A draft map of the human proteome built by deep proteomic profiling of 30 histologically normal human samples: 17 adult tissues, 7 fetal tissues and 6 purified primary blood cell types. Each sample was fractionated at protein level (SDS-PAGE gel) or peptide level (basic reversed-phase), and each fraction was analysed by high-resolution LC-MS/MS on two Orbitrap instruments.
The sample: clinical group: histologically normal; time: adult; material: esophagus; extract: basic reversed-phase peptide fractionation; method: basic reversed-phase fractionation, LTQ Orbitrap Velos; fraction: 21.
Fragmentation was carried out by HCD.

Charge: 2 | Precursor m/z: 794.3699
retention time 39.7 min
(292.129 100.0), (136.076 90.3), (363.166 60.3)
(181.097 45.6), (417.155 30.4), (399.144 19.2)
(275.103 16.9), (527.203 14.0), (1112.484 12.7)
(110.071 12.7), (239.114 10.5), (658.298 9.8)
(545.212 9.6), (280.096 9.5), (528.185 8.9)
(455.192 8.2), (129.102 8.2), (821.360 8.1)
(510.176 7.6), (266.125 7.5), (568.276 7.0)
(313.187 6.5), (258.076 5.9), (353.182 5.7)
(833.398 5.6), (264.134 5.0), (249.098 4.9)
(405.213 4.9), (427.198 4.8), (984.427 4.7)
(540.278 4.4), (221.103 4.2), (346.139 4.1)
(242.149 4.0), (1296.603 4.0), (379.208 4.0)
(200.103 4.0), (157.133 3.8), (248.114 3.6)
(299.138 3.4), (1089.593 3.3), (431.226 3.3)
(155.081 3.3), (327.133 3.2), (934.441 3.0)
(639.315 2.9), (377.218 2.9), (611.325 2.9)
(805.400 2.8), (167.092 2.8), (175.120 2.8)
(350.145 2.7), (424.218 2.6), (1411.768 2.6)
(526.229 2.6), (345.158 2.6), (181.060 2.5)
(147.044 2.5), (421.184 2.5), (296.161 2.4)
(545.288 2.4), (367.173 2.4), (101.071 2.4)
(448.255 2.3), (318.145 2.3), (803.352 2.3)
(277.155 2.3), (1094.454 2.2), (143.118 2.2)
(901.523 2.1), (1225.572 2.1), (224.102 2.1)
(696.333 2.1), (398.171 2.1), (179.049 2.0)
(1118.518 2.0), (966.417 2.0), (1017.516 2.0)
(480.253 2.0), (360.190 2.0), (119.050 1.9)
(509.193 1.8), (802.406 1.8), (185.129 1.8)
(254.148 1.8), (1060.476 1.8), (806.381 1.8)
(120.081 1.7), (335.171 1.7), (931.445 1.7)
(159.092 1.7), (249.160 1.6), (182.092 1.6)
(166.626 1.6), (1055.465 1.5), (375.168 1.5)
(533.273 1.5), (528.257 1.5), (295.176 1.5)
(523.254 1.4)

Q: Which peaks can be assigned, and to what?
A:
mz,ion
101.07,immonium Q
110.07,immonium H
136.08,immonium Y
157.13,AI-CO internal
179.05,y1
185.13,AI internal
200.10,QA internal
221.10,HT-H2O internal
239.11,HT internal
242.15,IQ internal
249.16,YI-CO internal
264.13,a2
266.13,QH internal
275.10,b2-NH3
277.16,YI internal
280.10,y2
292.13,b2
299.14,YY-CO internal
313.19,QAI internal
327.13,YY internal
335.17,a3
345.16,b3-H2O
346.14,b3-NH3
363.17,b3
367.17,QHT internal
379.21,IQH internal
398.17,AYY internal
399.14,y3-H2O
405.21,YIQ internal
417.16,y3
455.19,GAYY internal
527.20,y4-H2O
528.19,y4-NH3
533.27,b5
545.21,y4
568.28,YYIQ internal
658.30,y5
803.35,y6-H2O
821.36,y6
966.42,y7-H2O
984.43,y7
1055.47,y8
1112.48,y9
1225.57,y10
1296.60,y11

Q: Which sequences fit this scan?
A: YQAIGAYYIQHTC(+57.02)
How sure: 99%
Not ruled out: n/a

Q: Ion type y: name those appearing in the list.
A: y1, y2, y3, y4, y5, y6, y7, y8, y9, y10 and y11.

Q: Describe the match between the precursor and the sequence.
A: Expected m/z 794.3667; deviation +4.1 ppm.